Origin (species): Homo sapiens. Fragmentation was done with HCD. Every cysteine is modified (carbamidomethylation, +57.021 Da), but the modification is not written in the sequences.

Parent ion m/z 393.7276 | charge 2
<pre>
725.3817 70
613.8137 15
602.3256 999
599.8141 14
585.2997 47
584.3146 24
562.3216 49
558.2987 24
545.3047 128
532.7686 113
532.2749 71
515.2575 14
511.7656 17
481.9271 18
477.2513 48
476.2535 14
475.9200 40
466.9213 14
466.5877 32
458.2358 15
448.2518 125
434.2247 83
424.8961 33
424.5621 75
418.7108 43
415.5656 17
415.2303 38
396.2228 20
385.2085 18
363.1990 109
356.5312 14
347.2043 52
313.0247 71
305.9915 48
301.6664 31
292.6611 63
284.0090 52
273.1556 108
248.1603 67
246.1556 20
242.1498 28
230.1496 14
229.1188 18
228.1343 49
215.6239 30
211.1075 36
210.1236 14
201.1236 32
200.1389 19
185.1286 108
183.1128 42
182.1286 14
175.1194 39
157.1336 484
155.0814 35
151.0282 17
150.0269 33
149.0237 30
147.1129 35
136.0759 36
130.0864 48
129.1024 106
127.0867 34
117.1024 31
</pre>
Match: AIGPTTAR
Certainty: very strong
Other candidates: nothing close
Mods: none; Elemental formula: C33H59N11O11; Precursor mass error: +1.4 ppm; Intensity explained: 56%; Source protein: Uroporphyrinogen-III synthase (Mgu, P10746); Residues: 223-230; Organism: Homo sapiens; Measured neutral mass: 785.441 Da; Order taken from the database: A1-I2
Ion assignments: 175.1194 y1; 246.1556 y2; 347.2043 y3; 448.2518 y4; 545.3047 y5; 273.1556 y5++; 602.3256 y6; 301.6664 y6++; 185.1286 b2; 242.1498 b3; 215.6239 y4-H2O++; 584.3146 y6-H2O; 585.2997 y6-NH3; 292.6611 y6-H2O++; 157.1336 a2; 127.0867 GP-CO internal; 155.0814 GP internal